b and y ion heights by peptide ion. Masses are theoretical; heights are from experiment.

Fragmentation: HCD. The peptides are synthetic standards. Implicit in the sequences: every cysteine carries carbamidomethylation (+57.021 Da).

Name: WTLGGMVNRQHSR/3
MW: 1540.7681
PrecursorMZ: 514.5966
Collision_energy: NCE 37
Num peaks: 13
175.119 39 y1
200.109 1 y3++
262.151 7 y2
288.134 9 b2
399.210 10 y3
448.744 2 y7++
515.261 6 b5
527.268 8 y4
542.775 10 y9++
571.286 85 y10++
572.290 11 b10++
627.828 100 y11++
678.352 71 y12++

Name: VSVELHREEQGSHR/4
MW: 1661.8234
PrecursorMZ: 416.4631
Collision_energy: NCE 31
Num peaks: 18
175.119 15 y1
187.108 23 b2
312.178 2 y2
379.183 6 y9+++
399.210 2 y3
416.878 9 y10+++
456.231 8 y4
459.892 7 y11+++
492.915 9 y12+++
499.742 14 y8++
521.926 18 y13+++
568.271 47 y9++
584.290 6 y5
624.813 51 y10++
689.335 100 y11++
713.333 2 y6
738.869 3 y12++
842.375 3 y7

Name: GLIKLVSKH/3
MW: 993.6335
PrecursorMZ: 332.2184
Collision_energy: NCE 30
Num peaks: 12
156.077 100 y1
171.113 10 b2
284.172 5 y2
284.197 2 b3
356.229 23 y6++
371.204 28 y3
412.292 2 b4
412.771 14 y7++
470.272 20 y4
525.376 9 b5
583.356 41 y5
711.451 10 y6

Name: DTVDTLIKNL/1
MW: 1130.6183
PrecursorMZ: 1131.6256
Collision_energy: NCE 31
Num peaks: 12
217.082 26 b2
246.145 17 y2
316.150 24 b3
374.240 93 y3
431.177 30 b4
487.324 37 y4
532.225 100 b5
600.408 7 y5
645.309 73 b6
701.456 16 y6
758.393 26 b7
1000.531 29 b9

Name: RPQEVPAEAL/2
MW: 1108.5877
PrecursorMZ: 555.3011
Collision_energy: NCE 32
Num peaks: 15
132.102 29 y1
203.139 30 y2
254.161 2 b2
305.669 5 b5++
332.182 1 y3
354.195 12 b6++
389.714 3 b7++
454.235 8 b8++
489.754 2 b9++
500.271 7 y5
511.262 15 b4
610.331 65 b5
778.421 49 b7
907.463 100 b8
978.500 25 b9

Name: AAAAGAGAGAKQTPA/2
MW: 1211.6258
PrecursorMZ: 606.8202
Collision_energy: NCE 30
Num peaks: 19
143.081 10 b2
187.108 100 y2
214.119 35 b3
285.156 35 b4
288.155 10 y3
342.177 9 b5
413.214 17 b6
470.236 2 b7
541.273 5 b8
544.309 5 y5
669.331 2 b10
672.367 8 y7
743.405 4 y8
797.426 4 b11
800.426 8 y9
925.485 9 b12
928.485 18 y11
999.522 3 y12
1026.533 35 b13

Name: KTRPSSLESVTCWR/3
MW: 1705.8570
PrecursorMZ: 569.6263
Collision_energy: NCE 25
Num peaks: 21
175.119 4 y1
242.156 3 b4++
311.642 13 y4++
361.198 4 y2
385.730 16 b7++
404.692 5 y6++
450.251 58 b8++
469.213 3 y7++
493.767 32 b9++
521.229 28 y3
543.301 34 b10++
593.825 11 b11++
622.277 100 y4
721.345 23 y5
739.364 19 y12++
770.452 10 b7
789.888 39 y13++
808.377 64 y6
899.495 15 b8
937.420 25 y7
986.527 5 b9

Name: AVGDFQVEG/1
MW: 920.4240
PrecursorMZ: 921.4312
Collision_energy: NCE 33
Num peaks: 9
171.113 55 b2
205.082 12 y2
228.134 46 b3
304.150 13 y3
343.161 92 b4
432.209 11 y4
490.230 60 b5
618.288 100 b6
717.357 40 b7

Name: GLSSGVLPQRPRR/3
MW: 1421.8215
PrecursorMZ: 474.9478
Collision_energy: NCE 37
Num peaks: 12
171.113 45 b2
175.119 100 y1
258.145 10 b3
292.691 2 y4++
405.246 23 y6++
428.273 6 y3
461.788 21 y7++
511.323 10 y8++
539.833 38 y9++
583.349 39 y10++
626.865 78 y11++
809.485 4 y6

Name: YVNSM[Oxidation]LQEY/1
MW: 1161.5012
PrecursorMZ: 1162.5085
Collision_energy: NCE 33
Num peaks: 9
182.081 45 y1
263.139 98 b2
377.182 100 b3
439.182 20 y3
464.214 94 b4
552.266 10 y4
611.249 51 b5
724.333 28 b6
852.392 10 b7

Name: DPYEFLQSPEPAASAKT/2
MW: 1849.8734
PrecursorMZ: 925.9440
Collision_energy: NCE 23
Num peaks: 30
213.087 7 b2
248.160 19 y2
319.198 12 y3
376.150 20 b3
406.230 30 y4
477.267 15 y5
505.193 53 b4
548.304 1 y6
645.357 47 y7
652.261 52 b5
673.851 3 y13++
738.372 2 y14++
765.345 62 b6
774.399 2 y8
819.904 9 y15++
866.415 2 b16++
868.430 8 y16++
871.452 80 y9
893.404 58 b7
958.484 100 y10
980.436 45 b8
1086.543 42 y11
1199.627 27 y12
1206.531 12 b10
1346.695 19 y13
1374.621 2 b12
1445.658 5 b13
1475.738 3 y14
1532.690 2 b14
1603.728 1 b15

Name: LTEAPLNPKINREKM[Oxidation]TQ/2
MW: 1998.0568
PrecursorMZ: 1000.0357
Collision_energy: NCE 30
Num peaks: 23
215.139 33 b2
344.182 33 b3
395.159 7 y3
415.219 33 b4
512.271 13 b5
625.356 13 b6
630.840 13 y10++
687.862 13 y11++
739.398 20 b7
792.930 100 y13++
802.960 13 b14++
808.398 7 y6
828.448 47 y14++
892.970 13 y15++
922.441 20 y7
927.001 13 b16++
943.494 7 y16++
1035.525 20 y8
1077.630 13 b10
1163.620 7 y9
1260.673 80 y10
1374.716 20 y11
1584.853 20 y13

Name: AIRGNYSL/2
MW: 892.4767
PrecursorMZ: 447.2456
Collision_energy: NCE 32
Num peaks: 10
132.102 74 y1
219.134 51 y2
338.182 5 b6++
341.230 13 b3
381.698 5 b7++
382.197 4 y3
512.294 70 b5
675.357 100 b6
709.363 11 y6
762.389 51 b7